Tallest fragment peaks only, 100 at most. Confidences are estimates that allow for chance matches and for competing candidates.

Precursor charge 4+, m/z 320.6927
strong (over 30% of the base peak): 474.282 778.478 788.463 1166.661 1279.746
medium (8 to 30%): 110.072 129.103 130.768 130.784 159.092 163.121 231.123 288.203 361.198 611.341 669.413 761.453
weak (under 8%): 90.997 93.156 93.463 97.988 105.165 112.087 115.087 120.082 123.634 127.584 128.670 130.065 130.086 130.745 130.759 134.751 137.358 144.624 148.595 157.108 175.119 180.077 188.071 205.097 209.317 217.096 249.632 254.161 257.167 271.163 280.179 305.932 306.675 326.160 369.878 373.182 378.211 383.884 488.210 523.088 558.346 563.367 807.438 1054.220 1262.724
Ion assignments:
ion	m/z
y(2)	288.20
y(3)	474.28
y(4)	611.34
b(2)^2	157.11
b(4)^2	271.16
b(5)	669.41
b(2)-NH3^2	148.60
b(6)-H2O	788.46
prec	1279.75
imm. H	110.07
imm. R-NH3	112.09
imm. W	159.09
Proposed peptide: RRVEKHWRL (high)
Mods: none | Monoisotopic mass: 1278.7422 Da | Precursor mass error: -0.4 ppm | Matched intensity: 46% | Bond coverage: 5 of 8 | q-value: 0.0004 | Measured neutral mass: 1278.742 Da | Residues whose order the peaks leave open: V3-E4, R8-L9

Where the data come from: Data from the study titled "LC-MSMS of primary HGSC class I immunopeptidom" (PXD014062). Sample origin: Homo sapiens. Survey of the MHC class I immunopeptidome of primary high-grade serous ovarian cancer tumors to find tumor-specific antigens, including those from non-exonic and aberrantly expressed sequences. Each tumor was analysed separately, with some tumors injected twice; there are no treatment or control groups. Experimental condition: material: ovarian tumor tissue; clinical group: high-grade serous ovarian carcinoma; extract: MHC class I immunoprecipitated peptides (W6/32). There was no protease digestion in this experiment. The instrument in this experiment was Q Exactive HF.